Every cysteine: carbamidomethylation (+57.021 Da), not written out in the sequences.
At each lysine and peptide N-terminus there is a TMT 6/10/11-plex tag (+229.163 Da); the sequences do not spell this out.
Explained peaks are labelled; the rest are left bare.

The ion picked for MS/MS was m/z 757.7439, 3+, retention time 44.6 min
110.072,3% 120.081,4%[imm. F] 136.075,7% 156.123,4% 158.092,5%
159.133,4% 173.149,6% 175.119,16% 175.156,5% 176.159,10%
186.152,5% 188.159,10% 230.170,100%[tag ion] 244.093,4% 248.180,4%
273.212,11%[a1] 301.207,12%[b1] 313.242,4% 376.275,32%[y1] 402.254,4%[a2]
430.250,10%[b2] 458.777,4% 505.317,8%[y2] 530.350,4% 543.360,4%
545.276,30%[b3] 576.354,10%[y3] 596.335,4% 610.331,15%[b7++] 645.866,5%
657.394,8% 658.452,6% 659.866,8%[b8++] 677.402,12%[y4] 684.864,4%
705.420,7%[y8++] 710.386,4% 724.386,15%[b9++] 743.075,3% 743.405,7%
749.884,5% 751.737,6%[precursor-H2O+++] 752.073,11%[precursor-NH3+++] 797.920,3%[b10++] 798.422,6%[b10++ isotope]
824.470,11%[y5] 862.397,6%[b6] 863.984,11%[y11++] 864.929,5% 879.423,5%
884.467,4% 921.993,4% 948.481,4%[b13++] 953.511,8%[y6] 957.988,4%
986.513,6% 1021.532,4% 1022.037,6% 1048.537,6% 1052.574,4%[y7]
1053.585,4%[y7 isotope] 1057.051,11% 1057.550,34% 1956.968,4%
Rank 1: AEDTSEKVEFTAEK (firm)
Molecular formula: C91[13C]12H166N19[15N]3O34
Precursor mass error: -6.7 ppm
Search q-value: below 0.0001
Source protein: Nuclear pore complex protein Nup50 (Nup50, Q9JIH2)
Location: 243-256
Organism: Mus musculus
Measured neutral mass: 2270.210 Da
Stretches of unproven order: T4-E6

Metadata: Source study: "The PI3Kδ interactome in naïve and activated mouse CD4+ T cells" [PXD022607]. Sample: Mus musculus. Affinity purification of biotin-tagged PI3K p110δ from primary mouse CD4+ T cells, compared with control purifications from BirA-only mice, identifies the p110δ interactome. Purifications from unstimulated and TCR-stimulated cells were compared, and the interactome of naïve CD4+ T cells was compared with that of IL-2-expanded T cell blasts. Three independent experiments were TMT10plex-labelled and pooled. Recorded for this sample: material: CD4+ T cell blasts; extract: streptavidin affinity purification; mixed: p110δ-AviTag vs control pull-down, unstimulated vs TCR-stimulated. Peptides were produced with trypsin as the protease. Instrument: Q Exactive Plus, HCD.